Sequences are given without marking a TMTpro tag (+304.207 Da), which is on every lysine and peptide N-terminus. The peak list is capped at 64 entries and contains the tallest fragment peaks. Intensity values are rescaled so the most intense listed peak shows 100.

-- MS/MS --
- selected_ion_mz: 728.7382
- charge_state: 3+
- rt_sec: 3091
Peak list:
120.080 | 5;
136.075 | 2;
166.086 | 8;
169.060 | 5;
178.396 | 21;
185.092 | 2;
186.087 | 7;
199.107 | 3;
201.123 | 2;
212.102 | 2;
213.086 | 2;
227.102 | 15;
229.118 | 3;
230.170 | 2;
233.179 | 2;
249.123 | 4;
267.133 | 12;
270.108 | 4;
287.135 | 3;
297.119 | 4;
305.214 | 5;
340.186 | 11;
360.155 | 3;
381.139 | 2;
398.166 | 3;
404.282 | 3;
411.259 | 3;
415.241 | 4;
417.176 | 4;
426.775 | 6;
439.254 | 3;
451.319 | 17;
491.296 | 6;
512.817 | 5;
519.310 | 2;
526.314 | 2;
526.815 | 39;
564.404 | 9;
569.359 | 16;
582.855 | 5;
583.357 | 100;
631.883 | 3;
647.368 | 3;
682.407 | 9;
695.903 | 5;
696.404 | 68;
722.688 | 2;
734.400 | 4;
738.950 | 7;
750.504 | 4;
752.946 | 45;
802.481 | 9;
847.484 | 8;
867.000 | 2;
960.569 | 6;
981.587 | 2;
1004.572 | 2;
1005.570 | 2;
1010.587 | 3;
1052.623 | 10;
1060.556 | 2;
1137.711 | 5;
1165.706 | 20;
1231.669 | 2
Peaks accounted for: imm. F = 120.080; y1 = 166.086; internal GQ = 186.087; internal PE-CO = 199.107; internal VE-CO = 201.123; internal PE = 227.102; internal VE = 229.118; y2-H2O = 249.123; y2 = 267.133; internal GQT = 287.135; intact tag = 305.214; internal IPE = 340.186; b2++ = 426.775; internal PELV = 439.254; b3++ = 491.296; b4++ = 526.815; b5++ = 583.357; b6++ = 631.883; b7++ = 696.404; b8++ = 752.946; b9++ = 802.481; b10++ = 867.000; b3 = 981.587; b4 = 1052.623; a5 = 1137.711; b5 = 1165.706
Best hit: KDEAIPELVEGQTF
Certainty: firm
Alternatives: nothing close
PTMs: only the fixed ones; Intensity explained: 68%; Bond coverage: 11 of 13; Observed mass: 2183.193 Da; Cleavage: one end was not made by the enzyme

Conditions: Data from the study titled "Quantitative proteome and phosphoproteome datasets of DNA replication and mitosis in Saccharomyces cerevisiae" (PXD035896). Source organism: Saccharomyces cerevisiae. Cells harvested by centrifugation, rinsed with 20% TCA, digested, TMT-labelled and multiplexed; proteome and phosphopeptide-enriched fractions analysed on Orbitrap Fusion Lumos and Orbitrap Eclipse. Experimental condition: strain: W303; material: cells; genotype: wild type; medium: YEPD (yeast extract, peptone, glucose); method: TMT isobaric labelling. Digestion enzyme: trypsin. Fragmentation was carried out by HCD.